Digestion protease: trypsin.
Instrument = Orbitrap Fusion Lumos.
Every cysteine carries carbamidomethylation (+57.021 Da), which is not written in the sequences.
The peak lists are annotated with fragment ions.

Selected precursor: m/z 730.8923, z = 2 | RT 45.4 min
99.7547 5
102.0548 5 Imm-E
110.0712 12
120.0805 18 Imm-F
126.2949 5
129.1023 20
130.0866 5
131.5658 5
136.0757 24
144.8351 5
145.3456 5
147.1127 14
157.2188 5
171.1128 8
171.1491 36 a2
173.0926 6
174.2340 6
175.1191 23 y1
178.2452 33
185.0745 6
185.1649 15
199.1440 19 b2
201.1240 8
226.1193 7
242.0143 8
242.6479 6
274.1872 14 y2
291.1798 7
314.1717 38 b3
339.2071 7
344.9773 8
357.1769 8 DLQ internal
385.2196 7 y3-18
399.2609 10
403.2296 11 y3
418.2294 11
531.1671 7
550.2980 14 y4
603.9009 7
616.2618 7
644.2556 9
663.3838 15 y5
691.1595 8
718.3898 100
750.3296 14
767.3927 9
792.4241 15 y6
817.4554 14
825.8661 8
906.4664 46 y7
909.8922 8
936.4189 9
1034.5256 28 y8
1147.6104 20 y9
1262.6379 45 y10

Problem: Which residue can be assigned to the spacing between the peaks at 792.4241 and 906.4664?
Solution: The distance between the peaks is 114.0423, which fits the residue mass of asparagine (N), 114.0429.

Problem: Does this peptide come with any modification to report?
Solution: Modifications to report: none.

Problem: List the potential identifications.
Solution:
* VVDLQNELFEVR 99%

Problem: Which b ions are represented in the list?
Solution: b2 and b3.